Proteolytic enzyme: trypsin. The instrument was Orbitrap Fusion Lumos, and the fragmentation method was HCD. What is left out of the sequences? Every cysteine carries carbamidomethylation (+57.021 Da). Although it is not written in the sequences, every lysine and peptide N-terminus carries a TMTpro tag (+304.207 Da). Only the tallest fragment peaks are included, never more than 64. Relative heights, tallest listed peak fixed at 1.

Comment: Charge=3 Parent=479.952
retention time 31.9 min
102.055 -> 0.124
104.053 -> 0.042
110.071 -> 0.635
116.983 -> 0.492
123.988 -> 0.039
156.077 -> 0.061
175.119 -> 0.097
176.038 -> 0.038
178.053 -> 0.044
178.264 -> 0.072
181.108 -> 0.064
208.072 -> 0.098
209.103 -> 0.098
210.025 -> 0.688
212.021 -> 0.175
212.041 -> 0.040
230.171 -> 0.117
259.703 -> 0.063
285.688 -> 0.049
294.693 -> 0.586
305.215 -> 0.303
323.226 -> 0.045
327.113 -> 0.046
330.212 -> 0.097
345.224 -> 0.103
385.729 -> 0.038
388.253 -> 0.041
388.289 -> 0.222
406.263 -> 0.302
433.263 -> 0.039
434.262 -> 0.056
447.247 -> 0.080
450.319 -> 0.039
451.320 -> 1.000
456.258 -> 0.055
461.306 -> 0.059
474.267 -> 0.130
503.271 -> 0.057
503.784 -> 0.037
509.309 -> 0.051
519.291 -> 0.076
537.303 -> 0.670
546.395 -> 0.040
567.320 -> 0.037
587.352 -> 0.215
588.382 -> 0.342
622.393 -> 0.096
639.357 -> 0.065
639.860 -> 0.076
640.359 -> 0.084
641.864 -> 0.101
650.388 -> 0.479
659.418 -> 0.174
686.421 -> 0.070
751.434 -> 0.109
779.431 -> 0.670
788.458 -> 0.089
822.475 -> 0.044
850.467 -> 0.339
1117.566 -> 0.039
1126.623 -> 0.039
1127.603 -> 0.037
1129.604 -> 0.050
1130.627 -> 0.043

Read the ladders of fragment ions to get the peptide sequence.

The neutral mass calculated from the precursor m/z 479.952 and charge 3+ is 1436.834 Da.

y ions read from the C-terminal end; the starting point is water plus a proton (19.018):
y1 451.320: +432.302 = K(+304.21)
y2 588.382: +137.062 = H
y3 659.418: +71.036 = A
y4 788.458: +129.040 = E
Delta (MH+ - last y): 649.38 = unidentified residues

Series: b; read from: N-terminus; start: a proton (1.007):
b1 406.263: +405.256 = T with the terminal +304.21
b2 537.303: +131.040 = M
b3 650.388: +113.085 = L/I
b4 779.431: +129.043 = E
b5 850.467: +71.036 = A
What is left from the last b ion to MH+ less water: 569.36 = a gap, perhaps H + K(+304.21)

The matching peptide is TMLEAHK; 1436.831 Da is its calculated mass. Telling L from I takes more than these masses.

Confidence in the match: secure
Annotated peaks: immonium E 102.055, immonium M 104.053, immonium H 110.071, internal-AH-CO 181.108, internal-AH 209.103, y2++ 294.693, tag ion 305.215, y3++ 330.212, y4-H2O++ 385.729, b1 406.263, y1 451.320, a2 509.309, b2-H2O 519.291, b2 537.303, y2 588.382, a3 622.393, b3 650.388, y3 659.418, a4 751.434, b4 779.431, y4 788.458, a5 822.475, b5 850.467